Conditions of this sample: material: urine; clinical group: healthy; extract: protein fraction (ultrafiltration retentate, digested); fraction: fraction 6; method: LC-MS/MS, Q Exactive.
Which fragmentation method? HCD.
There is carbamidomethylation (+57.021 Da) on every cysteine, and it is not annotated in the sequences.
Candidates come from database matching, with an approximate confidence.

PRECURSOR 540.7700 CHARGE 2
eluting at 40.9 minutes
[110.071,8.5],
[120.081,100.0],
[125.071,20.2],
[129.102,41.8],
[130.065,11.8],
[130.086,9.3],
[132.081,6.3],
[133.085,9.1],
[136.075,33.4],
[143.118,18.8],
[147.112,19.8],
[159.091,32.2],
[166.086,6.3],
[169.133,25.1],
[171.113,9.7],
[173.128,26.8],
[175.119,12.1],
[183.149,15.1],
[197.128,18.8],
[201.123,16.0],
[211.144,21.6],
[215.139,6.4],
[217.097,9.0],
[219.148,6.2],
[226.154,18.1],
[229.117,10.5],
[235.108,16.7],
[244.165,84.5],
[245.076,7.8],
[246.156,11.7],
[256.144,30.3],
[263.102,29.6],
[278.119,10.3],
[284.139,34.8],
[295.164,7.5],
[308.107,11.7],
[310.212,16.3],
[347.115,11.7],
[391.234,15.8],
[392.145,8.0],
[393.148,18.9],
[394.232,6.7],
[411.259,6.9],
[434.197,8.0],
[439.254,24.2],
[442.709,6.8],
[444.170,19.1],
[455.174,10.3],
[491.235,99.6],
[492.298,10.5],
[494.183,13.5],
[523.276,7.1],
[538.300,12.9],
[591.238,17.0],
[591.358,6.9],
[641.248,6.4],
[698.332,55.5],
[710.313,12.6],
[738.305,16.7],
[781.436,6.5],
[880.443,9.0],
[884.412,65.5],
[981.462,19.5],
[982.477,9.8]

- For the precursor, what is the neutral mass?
  The value is 1079.525 Da, the product of (m/z − 1.00728) and 2.

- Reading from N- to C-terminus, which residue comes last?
  Lysine, symbol K.

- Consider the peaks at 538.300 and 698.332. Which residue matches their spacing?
  The match is cysteine (C) with carbamidomethylation: gap 160.032, residue mass 160.031.

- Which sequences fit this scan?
  VPWCFFPK - firm, 99%

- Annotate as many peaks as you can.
  147.112 is y1, 244.165 is y2, 391.234 is y3, 538.300 is y4, 698.332 is y5, 884.412 is y6, 442.709 is y6++, 981.462 is y7, 491.235 is y7++, 197.128 is b2, 129.102 is y1-H2O, 130.086 is y1-NH3, 226.154 is y2-H2O, 434.197 is y6-NH3++, 169.133 is a2, 256.144 is internal PW-CO, 284.139 is internal PW, 308.107 is internal CF, 347.115 is internal WC, 444.170 is internal PWC, 455.174 is internal CFF, 494.183 is internal WCF, 591.238 is internal PWCF, 738.305 is internal PWCFF, 120.081 is F immonium, 159.091 is W immonium

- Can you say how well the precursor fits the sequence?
  The calculated m/z is 540.7704, so the error is -0.8 ppm.

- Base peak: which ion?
  The ion at m/z 120.081 is F immonium, corresponding to the immonium ion of phenylalanine.

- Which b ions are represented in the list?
  b2.